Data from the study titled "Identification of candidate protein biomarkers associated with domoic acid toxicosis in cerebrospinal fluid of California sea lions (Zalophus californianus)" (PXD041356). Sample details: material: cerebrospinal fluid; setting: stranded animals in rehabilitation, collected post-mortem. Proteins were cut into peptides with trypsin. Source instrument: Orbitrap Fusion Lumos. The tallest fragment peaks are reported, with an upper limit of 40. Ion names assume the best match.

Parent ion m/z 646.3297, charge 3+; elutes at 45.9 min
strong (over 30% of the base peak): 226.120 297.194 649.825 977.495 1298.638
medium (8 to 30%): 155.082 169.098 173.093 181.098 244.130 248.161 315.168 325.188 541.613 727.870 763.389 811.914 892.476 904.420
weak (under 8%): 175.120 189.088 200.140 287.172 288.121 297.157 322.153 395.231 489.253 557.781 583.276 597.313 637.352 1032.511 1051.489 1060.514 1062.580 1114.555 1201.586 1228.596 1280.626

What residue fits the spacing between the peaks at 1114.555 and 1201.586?
A difference of 87.031 is observed; it matches serine (S), residue mass 87.032.

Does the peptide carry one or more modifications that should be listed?
No.

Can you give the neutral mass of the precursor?
Neutral mass: 1935.967 Da; formula: (m/z − 1.00728) × 3.

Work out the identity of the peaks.
b3-H2O 226.120, y11 1298.638, y8 977.495, y11^2+ 649.825, b2-H2O 155.082, y15^2+ 811.914, int PAGV 325.188, b3 244.130, y14^2+ 763.389, int AP 169.098, b2 173.093, y2 248.161, b4 315.168, y13^2+ 727.870, y5 637.352, y3 395.231, y9 1114.555, a4 287.172, y8^2+ 489.253, y9^2+ 557.781, y10 1201.586, b4-H2O 297.157, y11-H2O 1280.626, int PQDLE 583.276, int PSH 322.153

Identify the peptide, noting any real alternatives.
ATAAPAGVPSHPQDLEFTK, 0.99